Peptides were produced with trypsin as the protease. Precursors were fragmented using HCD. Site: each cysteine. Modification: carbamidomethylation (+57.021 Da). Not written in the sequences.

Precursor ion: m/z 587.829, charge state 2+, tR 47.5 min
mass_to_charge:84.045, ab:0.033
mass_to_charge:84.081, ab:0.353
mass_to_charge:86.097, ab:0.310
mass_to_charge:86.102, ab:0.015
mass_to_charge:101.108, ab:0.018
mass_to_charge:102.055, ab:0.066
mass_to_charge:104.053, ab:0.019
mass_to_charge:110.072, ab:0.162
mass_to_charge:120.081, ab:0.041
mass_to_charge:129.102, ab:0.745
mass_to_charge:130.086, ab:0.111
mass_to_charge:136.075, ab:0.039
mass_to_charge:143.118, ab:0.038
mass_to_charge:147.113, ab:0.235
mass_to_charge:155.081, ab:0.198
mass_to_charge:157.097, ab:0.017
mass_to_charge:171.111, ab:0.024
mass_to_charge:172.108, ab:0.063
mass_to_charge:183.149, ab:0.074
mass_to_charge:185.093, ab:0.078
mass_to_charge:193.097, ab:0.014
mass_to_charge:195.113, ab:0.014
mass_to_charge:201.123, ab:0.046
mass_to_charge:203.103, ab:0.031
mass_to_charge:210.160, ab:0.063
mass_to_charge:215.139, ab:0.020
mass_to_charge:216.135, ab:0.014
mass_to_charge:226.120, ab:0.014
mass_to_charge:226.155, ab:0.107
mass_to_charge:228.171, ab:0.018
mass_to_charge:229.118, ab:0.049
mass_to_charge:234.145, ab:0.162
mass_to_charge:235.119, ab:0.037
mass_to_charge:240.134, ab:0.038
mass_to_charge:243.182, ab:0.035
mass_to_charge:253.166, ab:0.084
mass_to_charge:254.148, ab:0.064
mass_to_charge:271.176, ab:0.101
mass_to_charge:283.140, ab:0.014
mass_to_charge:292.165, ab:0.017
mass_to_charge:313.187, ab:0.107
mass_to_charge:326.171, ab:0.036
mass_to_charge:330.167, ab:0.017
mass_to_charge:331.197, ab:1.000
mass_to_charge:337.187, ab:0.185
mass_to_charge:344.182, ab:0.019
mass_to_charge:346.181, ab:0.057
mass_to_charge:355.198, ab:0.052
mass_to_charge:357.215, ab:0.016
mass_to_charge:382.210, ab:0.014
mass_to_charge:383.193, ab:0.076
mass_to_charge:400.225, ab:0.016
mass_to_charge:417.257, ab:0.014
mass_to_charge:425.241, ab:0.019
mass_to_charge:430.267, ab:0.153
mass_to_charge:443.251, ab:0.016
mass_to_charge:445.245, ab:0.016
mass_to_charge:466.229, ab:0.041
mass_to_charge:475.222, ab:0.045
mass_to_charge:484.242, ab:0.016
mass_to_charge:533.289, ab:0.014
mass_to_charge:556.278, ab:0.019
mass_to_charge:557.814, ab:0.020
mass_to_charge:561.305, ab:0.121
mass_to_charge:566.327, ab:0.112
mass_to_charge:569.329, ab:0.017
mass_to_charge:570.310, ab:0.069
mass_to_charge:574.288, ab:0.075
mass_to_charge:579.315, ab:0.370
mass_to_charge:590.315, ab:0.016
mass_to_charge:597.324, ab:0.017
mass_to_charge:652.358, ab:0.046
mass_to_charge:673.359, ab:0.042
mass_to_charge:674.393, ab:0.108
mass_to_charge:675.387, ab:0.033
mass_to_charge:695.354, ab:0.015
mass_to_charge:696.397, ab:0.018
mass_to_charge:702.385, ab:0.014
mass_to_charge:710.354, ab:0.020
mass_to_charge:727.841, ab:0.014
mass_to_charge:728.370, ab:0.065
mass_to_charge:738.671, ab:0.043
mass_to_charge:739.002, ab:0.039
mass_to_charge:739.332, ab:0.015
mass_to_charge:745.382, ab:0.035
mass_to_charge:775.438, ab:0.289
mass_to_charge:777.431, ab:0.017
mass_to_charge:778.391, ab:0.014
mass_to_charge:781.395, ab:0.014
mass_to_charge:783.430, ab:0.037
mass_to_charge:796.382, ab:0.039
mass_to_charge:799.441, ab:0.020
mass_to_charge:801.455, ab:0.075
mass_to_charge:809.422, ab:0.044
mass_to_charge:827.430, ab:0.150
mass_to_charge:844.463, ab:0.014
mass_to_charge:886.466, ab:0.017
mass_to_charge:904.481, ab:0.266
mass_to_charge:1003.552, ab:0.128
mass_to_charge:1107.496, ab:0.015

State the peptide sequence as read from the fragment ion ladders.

The neutral mass of the precursor (m/z 587.829, 2+) is 1173.643 Da.

y series, C-terminal end first, starting from the mass of water plus a proton (19.018):
y1 147.113: +128.095 = K
y2 234.145: +87.032 = S
y3 331.197: +97.052 = P
y4 430.267: +99.070 = V
y5 561.305: +131.038 = M
y6 674.393: +113.088 = L/I
y7 775.438: +101.045 = T
y8 904.481: +129.043 = E
y9 1003.552: +99.071 = V
Subtracting the last y ion from MH+: 171.10 = K with the terminal +43.01

b ions: N-terminus first, starting mass one proton (1.007):
b1 172.108: +171.101 = K with the terminal +43.01
b2 271.176: +99.068 = V
b ion 844.463: +573.287 = an unread stretch
Whole peptide (MH+, less water) minus the last b ion: 312.18 = an unread stretch

The matching sequence is [Carbamyl]-KVETLMVPSK, which has a calculated mass of 1173.643 Da. Note that the steps do not separate L from I.

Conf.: 99%
Matched peaks: 84.045: E-H2O immonium; 84.081: K-NH3 immonium; 86.097: L/I immonium; 101.108: K immonium; 102.055: E immonium; 104.053: M immonium; 129.102: y1-H2O; 130.086: y1-NH3; 147.113: y1; 157.097: int PS-CO; 172.108: b1; 185.093: int PS; 201.123: int VE-CO; 215.139: int TL; 216.135: y2-H2O; 229.118: int VE; 234.145: y2; 243.182: a2; 253.166: b2-H2O; 254.148: b2-NH3; 271.176: b2; 313.187: y3-H2O; 326.171: int ETL-H2O; 330.167: int VET; 331.197: y3; 344.182: int ETL; 346.181: int TLM; 382.210: b3-H2O; 383.193: b3-NH3; 430.267: y4; 443.251: int VETL; 445.245: int TLMV; 475.222: int ETLM; 484.242: b4-NH3; 561.305: y5; 579.315: p-NH3(2+); 597.324: b5-NH3; 674.393: y6; 728.370: b6-NH3; 775.438: y7; 827.430: b7-NH3; 844.463: b7; 886.466: y8-H2O; 904.481: y8; 1003.552: y9